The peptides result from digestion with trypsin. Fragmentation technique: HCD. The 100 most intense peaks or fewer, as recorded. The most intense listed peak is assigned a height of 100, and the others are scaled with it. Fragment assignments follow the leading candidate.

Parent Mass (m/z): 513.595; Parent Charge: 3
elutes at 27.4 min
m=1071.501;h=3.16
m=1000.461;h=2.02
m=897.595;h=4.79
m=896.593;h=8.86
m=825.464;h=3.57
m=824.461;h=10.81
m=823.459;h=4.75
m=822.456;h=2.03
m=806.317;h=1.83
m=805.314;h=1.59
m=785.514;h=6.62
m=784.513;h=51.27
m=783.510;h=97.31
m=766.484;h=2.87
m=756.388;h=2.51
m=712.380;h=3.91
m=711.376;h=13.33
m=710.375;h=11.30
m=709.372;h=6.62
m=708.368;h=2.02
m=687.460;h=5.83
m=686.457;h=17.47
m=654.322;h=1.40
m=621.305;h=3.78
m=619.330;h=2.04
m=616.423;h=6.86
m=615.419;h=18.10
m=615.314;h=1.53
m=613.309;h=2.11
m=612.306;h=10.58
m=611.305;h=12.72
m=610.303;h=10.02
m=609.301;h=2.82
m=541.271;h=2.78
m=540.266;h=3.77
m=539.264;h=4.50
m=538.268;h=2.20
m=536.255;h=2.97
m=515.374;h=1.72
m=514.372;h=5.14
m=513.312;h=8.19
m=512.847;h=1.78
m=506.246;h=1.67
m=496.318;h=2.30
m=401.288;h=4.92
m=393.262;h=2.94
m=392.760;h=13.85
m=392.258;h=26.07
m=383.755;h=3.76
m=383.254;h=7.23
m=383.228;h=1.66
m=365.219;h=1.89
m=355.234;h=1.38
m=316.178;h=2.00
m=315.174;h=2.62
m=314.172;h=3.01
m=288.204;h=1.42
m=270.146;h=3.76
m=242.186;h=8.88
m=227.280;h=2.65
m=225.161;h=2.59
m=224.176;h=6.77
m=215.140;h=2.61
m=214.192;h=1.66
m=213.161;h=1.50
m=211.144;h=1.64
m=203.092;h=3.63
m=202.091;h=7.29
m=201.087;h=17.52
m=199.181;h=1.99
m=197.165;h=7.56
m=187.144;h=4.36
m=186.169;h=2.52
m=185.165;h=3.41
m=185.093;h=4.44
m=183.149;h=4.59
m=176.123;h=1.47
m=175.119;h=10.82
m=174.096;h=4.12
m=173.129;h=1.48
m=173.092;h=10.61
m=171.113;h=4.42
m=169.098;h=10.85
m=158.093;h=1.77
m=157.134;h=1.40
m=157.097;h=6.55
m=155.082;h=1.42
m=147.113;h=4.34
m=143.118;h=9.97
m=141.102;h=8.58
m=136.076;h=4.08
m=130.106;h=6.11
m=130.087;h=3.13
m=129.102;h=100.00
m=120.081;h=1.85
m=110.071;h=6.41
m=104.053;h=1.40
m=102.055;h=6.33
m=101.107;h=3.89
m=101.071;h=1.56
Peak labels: 147.113 y1 +K; 506.246 y4 +ETE; 619.330 y5 +I; 756.388 y6 +H; 1000.461 y8 +DE; 1071.501 y9 +A; 536.255 y9++; 621.305 y11++ +GL; 185.093 b2 +SP; 129.102 y1-H2O; 130.087 y1-NH3; 157.097 a2; 101.107 immonium K; 102.055 immonium E; 110.071 immonium H; 130.106 y1-H2O isotope
Putative IDs:
  SPLGLADEHIETEK, probability 90%
Formula: C66H107N17O25
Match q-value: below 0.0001
Observed mass: 1537.763 Da
Order not shown by the fragments: S1-P2, G4-L5, D7-E8, E11-E13
Probably co-isolated: KLPATIILR, charge 2, m/z 512.85; its peaks: 175.119 y1; 242.186 b2; 288.204 y2; 401.288 y3; 514.372 y4; 615.419 y5; 686.457 y6; 783.510 y7; 896.593 y8